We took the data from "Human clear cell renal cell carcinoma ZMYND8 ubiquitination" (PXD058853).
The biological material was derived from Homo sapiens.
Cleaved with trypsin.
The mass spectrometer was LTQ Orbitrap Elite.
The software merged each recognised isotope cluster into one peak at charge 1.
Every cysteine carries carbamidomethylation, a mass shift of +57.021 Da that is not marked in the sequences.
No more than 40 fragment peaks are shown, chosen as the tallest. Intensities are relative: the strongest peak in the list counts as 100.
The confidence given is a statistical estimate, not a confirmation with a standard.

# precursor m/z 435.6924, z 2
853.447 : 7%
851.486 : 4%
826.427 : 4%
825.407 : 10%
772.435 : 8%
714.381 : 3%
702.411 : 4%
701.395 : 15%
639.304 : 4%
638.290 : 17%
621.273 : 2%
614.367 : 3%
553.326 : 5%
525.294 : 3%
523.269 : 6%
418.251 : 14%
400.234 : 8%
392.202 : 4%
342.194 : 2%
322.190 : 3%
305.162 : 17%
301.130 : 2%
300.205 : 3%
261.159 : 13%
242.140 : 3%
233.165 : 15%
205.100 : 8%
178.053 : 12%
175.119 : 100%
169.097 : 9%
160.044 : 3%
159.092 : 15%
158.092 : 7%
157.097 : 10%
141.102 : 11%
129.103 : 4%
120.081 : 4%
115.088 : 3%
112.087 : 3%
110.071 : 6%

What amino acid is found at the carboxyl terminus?
Arginine (R).

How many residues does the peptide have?
It contains 7 residues.

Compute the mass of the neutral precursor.
869.370 Da; that is (m/z − 1.00728) times 2.

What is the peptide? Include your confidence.
TMDYQGR
Match probability: 0.90
Competing matches: nothing close

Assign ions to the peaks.
- immonium R-NH3, 112.087
- y1-NH3, 158.092
- y1, 175.119
- a2, 205.100
- y4, 523.269
- y5-NH3, 621.273
- y5, 638.290

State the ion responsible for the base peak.
Assignment for m/z 175.119: y1, i.e. the last residue (R), charge 1+.

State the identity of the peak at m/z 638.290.
That peak, m/z 638.290, is y5: the last 5 residues (DYQGR), charge 1+.

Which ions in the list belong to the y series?
y1, y4 and y5.